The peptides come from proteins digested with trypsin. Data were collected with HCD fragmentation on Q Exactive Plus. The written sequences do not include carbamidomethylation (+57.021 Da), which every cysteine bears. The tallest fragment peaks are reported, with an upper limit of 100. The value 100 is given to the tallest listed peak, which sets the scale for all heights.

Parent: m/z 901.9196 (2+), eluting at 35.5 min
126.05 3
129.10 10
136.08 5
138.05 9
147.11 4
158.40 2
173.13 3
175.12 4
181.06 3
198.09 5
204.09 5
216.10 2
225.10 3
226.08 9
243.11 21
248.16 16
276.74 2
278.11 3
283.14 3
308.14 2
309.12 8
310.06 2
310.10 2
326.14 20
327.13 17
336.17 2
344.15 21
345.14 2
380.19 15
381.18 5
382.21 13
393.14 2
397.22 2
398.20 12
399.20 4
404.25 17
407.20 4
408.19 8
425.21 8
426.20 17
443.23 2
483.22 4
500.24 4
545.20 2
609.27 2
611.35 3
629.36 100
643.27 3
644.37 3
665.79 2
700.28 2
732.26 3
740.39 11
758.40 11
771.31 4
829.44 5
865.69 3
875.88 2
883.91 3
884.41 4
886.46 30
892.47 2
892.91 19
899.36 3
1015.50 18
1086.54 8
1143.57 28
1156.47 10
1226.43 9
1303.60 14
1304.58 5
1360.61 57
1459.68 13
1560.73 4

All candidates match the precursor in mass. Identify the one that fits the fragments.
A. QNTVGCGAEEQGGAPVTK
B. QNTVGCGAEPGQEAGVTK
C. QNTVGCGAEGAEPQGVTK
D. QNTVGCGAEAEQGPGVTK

QNTVGCGAEGAEPQGVTK, listed as C.

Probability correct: 99%
Peak identities: 629.36 is y_6, 1360.61 is y_14, 886.46 is y_9, 1143.57 is y_12, 344.15 is b_3, 243.11 is b_2, 326.14 is b_3-18, 892.91 is precursor-18^2, 1015.50 is y_10, 426.20 is b_4-17, 404.25 is y_4, 327.13 is b_3-17, 248.16 is y_2, 1303.60 is y_13, 1459.68 is y_15, 382.21 is int(PQGV), 740.39 is y_7-18, 758.40 is y_7, 129.10 is y_1-18, 1156.47 is b_12-18, 226.08 is b_2-17, 425.21 is b_4-18, 1086.54 is y_11, 829.44 is y_8, 198.09 is int(NT-18), 500.24 is b_5, 483.22 is b_5-17, 771.31 is b_8-17, 147.11 is y_1, 1560.73 is y_16, 283.14 is int(PQG), 611.35 is y_6-18, 225.10 is b_2-18, 899.36 is b_9-18, 443.23 is b_4, 216.10 is int(NT)